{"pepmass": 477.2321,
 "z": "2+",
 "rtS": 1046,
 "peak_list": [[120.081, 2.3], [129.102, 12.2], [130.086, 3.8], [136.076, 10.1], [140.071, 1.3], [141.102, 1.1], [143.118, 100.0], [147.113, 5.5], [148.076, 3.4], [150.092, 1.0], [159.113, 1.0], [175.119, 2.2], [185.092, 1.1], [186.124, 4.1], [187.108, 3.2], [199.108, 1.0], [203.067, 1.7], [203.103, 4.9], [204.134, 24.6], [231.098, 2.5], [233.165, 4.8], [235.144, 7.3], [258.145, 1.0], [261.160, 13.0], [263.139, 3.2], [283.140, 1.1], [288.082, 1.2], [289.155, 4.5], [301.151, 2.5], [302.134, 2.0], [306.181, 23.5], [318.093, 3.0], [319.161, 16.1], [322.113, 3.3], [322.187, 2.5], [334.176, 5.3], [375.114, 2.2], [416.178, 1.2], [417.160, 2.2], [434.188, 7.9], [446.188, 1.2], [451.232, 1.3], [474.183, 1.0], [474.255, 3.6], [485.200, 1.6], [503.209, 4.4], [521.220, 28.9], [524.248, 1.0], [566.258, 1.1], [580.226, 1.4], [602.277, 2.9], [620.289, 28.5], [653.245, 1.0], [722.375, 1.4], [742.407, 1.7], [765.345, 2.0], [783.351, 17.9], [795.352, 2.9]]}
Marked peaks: y(1)-H2O+ at 129.102, y(1)-NH3+ at 130.086, imm(Y) at 136.076, a(1)+ at 143.118, y(1)+ at 147.113, y(2)-H2O+ at 186.124, y(2)-NH3+ at 187.108, internal SD at 203.067, y(2)+ at 204.134, internal YV-CO at 235.144, internal YV at 263.139, internal DDG at 288.082, y(3)-H2O+ at 301.151, y(3)-NH3+ at 302.134, a(2)+ at 306.181, internal SDD at 318.093, y(3)+ at 319.161, b(2)+ at 334.176, internal SDDG at 375.114, y(4)-H2O+ at 416.178, y(4)-NH3+ at 417.160, y(4)+ at 434.188, y(5)-H2O+ at 503.209, y(5)+ at 521.220, y(6)-H2O+ at 602.277, y(6)+ at 620.289, y(7)-H2O+ at 765.345, y(7)+ at 783.351
Match: [Carbamidomethyl]-IYVSDDGK
P(correct): 90%
Not ruled out: n/a
Mods: carbamidomethylation on the N-terminus | Molecular formula: C41H64N10O16 | Monoisotopic mass: 952.4502 Da | Mass error: -0.6 ppm | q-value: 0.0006

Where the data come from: Sample: Homo sapiens. The sample: material: sputum. Digest: trypsin. Measured on Q Exactive HF.